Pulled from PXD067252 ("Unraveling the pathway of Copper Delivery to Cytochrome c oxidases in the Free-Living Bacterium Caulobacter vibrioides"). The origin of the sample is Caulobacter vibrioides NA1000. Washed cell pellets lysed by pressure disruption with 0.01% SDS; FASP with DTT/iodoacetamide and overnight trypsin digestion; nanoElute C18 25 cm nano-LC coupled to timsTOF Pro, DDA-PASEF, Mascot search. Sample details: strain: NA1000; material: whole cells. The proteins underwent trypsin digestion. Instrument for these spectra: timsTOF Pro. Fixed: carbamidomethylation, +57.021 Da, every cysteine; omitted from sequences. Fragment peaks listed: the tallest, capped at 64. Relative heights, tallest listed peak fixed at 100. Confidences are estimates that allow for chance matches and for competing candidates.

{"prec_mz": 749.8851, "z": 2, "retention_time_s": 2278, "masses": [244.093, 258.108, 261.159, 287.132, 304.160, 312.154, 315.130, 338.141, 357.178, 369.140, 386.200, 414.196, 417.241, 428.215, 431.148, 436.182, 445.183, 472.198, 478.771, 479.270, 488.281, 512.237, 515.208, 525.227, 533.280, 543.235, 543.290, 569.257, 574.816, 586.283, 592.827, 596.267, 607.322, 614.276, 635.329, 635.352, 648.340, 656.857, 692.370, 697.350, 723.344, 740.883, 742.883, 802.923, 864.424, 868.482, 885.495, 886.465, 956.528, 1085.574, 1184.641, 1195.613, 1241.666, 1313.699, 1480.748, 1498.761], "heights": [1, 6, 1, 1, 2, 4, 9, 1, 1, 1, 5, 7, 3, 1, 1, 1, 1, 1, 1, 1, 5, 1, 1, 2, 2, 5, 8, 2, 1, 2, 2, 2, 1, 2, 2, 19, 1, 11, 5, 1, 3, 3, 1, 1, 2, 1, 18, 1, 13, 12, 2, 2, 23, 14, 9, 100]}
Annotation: 304.160 (y2 +ER); 417.241 (y3 +L); 488.281 (y4 +A); 635.352 (y5 +F); 885.495 (y7 +HL); 956.528 (y8 +A); 478.771 (y8 2+); 1085.574 (y9 +E); 543.290 (y9 2+); 1184.641 (y10 +V); 592.827 (y10 2+); 1241.666 (y11 +G); 656.857 (y12 2+ +A); 692.370 (y13 2+ +A); 258.108 (b3 +DAA); 315.130 (b4 +G); 414.196 (b5 +V); 543.235 (b6 +E); 614.276 (b7 +A); 864.424 (b9 +HL); 1195.613 (b12 +FAL); 287.132 (y2-NH3); 868.482 (y7-NH3); 648.340 (y12-NH3 2+); 525.227 (b6-H2O); 596.267 (b7-H2O); 386.200 (a5); 586.283 (a7); 740.883 (prec-H2O 2+); 1498.761 (prec); 261.159 (internal LF); 357.178 (internal AGVE); 479.270 (y8 2+ isotope)
What it could be: {"DAAGVEAHLFALER": "99%"}
PTMs: none; Matched intensity: 84%; Backbone bonds with an ion: 11 of 13; Source protein: Chromosome partition protein Smc (smc, B8GZ28); Location: 923-936; Taxon: Caulobacter vibrioides